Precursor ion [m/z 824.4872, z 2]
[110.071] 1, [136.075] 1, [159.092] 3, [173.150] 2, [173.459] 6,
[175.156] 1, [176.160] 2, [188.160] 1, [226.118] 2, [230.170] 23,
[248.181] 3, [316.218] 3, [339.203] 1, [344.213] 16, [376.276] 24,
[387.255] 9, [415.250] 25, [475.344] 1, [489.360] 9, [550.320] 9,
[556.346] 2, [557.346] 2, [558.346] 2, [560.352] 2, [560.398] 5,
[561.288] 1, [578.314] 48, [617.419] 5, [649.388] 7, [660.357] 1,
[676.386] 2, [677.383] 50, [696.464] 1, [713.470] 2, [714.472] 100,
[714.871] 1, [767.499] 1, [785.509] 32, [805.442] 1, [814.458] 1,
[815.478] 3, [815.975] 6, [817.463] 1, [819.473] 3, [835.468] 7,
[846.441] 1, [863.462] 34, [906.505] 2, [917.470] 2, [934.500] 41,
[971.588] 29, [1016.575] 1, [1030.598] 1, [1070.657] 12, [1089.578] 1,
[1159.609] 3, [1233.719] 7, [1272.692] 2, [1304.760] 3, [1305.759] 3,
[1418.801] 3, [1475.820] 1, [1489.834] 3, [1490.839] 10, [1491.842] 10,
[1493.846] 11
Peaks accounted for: y1 +K[+229.1629] = 376.276, y2 +L = 489.360, y3 +A = 560.398, y4 +G = 617.419, y5 +P = 714.472, y6 +A = 785.509, y7 +W = 971.588, y8 +V = 1070.657, y9 +Y = 1233.719, y10 +A = 1304.760, b1 +[+229.1629]-N = 344.213, b2 +A = 415.250, b3 +Y = 578.314, b4 +V = 677.383, b5 +W = 863.462, b6 +A = 934.500, b9 +PGA = 1159.609, b10 +L = 1272.692, b3-NH3 = 561.288, b4-NH3 = 660.357, b5-NH3 = 846.441, b6-NH3 = 917.470, a1 = 316.218, a2 = 387.255, a3 = 550.320, a4 = 649.388, a5 = 835.468, a6 = 906.505, precursor-H2O²⁺ = 815.478, precursor-NH3²⁺ = 815.975, internal APG = 226.118, internal PGAL = 339.203, immonium Y = 136.075, immonium W = 159.092, tag ion = 230.170, y10 iso1 = 1305.759
Proposed peptide: [+229.1629]-NAYVWAPGALK[+229.1629] (99%)
Precursor error: +2.9 ppm
Species: Homo sapiens
Observed mass: 1646.960 Da

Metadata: Source species: Homo sapiens. Conditions of this sample: material: sperm from semen; clinical group: normal. Proteins were cut into peptides with trypsin. Mass spectrometer: Orbitrap Fusion. Fragmentation method: HCD.